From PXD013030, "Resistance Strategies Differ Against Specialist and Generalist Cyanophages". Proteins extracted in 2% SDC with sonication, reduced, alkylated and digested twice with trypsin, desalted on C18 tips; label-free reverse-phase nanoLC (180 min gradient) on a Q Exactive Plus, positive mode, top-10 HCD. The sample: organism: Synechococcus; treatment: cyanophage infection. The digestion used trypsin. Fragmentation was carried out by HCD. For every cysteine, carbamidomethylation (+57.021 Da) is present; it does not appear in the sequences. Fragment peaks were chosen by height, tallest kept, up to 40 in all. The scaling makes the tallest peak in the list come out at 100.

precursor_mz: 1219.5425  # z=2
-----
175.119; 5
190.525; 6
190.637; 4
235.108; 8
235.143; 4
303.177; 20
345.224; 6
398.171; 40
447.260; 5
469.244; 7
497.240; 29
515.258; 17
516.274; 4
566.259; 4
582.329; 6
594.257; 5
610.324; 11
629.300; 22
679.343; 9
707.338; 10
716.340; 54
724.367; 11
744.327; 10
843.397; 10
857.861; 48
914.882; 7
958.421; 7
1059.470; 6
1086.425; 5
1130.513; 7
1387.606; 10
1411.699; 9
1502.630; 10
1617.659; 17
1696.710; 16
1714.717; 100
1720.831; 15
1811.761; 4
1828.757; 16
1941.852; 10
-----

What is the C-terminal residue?
Arginine, i.e. R.

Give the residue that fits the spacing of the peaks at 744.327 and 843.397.
Measured gap 99.070 versus residue mass 99.068: a match to valine (V).

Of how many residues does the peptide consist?
Number of residues: 21.

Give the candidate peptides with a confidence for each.
AYYVLNPN[+0.9840]DEQATDVDNPDQR, probability 0.99

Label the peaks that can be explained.
y15 1714.717 | y15^2+ 857.861 | b3 398.171 | b4 497.240 | y5 629.300 | y2 303.177 | y14 1617.659 | y4 515.258 | y16 1828.757 | y15-18 1696.710 | b5 610.324 | b6 724.367 | y12 1387.606 | y17 1941.852 | y7 843.397 | y6 744.327 | b6-17 707.338 | y13 1502.630 | b2 235.108 | y10 1130.513 | a4 469.244 | y8 958.421 | y16^2+ 914.882 | y9 1059.470 | a5 582.329 | y1 175.119

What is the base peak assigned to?
m/z: 1714.717 | Ion: y15 | Description: the last 15 residues (PNDEQATDVDNPDQR), charge 1+

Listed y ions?
y1, y2, y4, y5, y6, y7, y8, y9, y10, y12, y13, y14, y15, y16 and y17.

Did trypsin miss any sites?
It has none.